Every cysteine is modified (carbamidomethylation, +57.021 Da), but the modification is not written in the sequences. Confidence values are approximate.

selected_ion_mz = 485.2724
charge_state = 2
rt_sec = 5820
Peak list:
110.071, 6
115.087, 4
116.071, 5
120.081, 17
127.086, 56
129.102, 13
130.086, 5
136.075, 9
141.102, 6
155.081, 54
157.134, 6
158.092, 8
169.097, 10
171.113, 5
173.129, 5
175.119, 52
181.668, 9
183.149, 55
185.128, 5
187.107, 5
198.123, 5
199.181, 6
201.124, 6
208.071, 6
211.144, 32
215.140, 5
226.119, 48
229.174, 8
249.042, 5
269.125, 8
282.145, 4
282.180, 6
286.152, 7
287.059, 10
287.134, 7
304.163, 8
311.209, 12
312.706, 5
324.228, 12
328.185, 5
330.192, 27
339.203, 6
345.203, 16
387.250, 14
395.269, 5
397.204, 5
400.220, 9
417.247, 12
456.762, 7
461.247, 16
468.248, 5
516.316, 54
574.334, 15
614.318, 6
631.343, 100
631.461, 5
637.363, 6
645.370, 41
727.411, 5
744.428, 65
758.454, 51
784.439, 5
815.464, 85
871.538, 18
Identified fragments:
  127.086 a2
  141.102 int(PA-CO)
  155.081 b2
  157.134 int(AL-CO)
  158.092 y1-NH3
  169.097 int(PA)
  175.119 y1
  185.128 int(AL)
  198.123 a3
  226.119 b3
  282.180 int(PAL)
  286.152 y2-H2O
  287.134 y2-NH3
  304.163 y2
  311.209 a4
  328.185 int(LDV)
  339.203 b4
  400.220 y3-NH3
  417.247 y3
  456.762 y8^2
  516.316 y4
  614.318 y5-NH3
  631.343 y5
  744.428 y6
  815.464 y7
Sequence: GPALDVLER
Conf.: very high, 99%
Also possible: none found
Mods: none; Molecular formula: C42H72N12O14; Theoretical neutral mass: 968.5291 Da; Matched intensity: 57%; Cleavages seen: 8 of 8; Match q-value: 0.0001; Organism: Mycobacterium tuberculosis; Neutral mass: 968.530 Da; Order not fixed by the main ion series: none

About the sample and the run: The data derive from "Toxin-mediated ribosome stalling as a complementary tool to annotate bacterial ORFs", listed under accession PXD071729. Sample source (organism): Mycobacterium tuberculosis H37Rv. Proteins were proteolysed with trypsin. Spectra were acquired on Orbitrap Eclipse.